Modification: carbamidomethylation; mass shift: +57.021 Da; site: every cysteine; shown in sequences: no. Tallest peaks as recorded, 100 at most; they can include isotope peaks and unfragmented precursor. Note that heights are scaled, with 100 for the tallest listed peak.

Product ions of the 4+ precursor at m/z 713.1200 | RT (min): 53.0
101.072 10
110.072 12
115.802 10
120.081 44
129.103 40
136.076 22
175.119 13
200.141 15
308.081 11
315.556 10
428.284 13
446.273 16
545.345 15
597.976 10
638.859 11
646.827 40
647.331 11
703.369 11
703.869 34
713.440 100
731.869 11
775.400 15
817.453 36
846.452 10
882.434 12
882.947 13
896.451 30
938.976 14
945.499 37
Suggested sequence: REDRPISFYQLGSNQLQSNAVSLAR
Confidence: high
Not ruled out: -
Modifications: none | Elemental formula: C122H197N39O40 | Theoretical neutral mass: 2848.4580 Da | Mass error: -2.5 ppm | Intensity explained: 51% | From protein: Arf-GAP with SH3 domain, ANK repeat and PH domain-containing protein 2 (ASAP2, O43150) | Residues: 716-740 | Species: Homo sapiens | Observed mass: 2848.451 Da
Fragment annotation: Q immonium (101.072); F immonium (120.081); Y immonium (136.076); y1 (175.119); y4 (446.273); y5 (545.345); b15³⁺ (597.976); b10²⁺ (646.827); b10²⁺ M+1 (647.331); b11²⁺ (703.369); b12²⁺ (731.869); b13²⁺ (775.400); y8 (817.453); b15²⁺ (896.451); y9 (945.499)

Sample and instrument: This sample is of Homo sapiens origin. Recorded for this sample: run type: fraction series; material: kidney cortex biopsy, pooled; fraction: gel slice 07. The sample was digested using trypsin. Spectra were acquired on Q Exactive HF.